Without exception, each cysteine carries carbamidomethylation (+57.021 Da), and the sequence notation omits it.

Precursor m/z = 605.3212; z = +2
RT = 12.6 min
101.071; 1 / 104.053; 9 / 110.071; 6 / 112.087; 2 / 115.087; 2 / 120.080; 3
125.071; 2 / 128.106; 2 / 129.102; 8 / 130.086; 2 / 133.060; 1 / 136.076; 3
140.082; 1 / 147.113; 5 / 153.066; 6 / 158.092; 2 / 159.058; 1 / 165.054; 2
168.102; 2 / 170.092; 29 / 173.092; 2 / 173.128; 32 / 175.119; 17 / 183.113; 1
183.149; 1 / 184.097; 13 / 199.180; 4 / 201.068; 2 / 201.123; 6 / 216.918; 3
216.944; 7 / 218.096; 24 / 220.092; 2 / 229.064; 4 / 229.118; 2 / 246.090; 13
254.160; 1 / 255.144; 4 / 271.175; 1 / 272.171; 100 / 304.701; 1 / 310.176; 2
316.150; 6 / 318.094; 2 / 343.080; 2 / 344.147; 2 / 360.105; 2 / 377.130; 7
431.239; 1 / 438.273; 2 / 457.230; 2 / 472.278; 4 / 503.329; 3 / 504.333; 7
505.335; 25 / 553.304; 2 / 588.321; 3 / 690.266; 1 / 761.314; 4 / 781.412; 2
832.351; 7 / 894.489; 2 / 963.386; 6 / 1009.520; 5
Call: SIDLK[+100.0160]DKYK
ID confidence: very strong
Other contenders: -
Formula: C54H88N12O19; Mass error: -0.8 ppm; Matched intensity: 18%; Backbone bonds with an ion: 6 of 8; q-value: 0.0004; From protein: 60 kDa heat shock protein, mitochondrial (Hspd1, P63038); Taxon: Mus musculus
Peaks accounted for: 129.102 [y1-H2O] | 130.086 [y1-NH3] | 136.076 [imm. Y] | 147.113 [y1] | 173.128 [a2] | 183.113 [b2-H2O] | 201.123 [b2] | 310.176 [y2] | 316.150 [b3] | 438.273 [y3] | 781.412 [y5] | 894.489 [y6] | 1009.520 [y7]

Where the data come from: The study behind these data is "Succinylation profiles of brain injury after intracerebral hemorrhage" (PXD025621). Organism(s): Mus musculus. Brain tissue lysed in urea buffer with nicotinamide and trichostatin A, trypsin-digested, succinyllysine peptides enriched with antibody beads, C18 ZipTip desalting; EASY-nLC 1200 reverse-phase gradient, Q Exactive HF(-X) data-dependent HCD, label-free quantification. Sample details: strain: C57BL/6; material: brain tissue; treatment: sham (saline injection); time: 3 days after surgery; extract: succinyllysine-enriched peptides. Proteins were digested with trypsin. The spectra come from Q Exactive HF, and fragmentation was by HCD.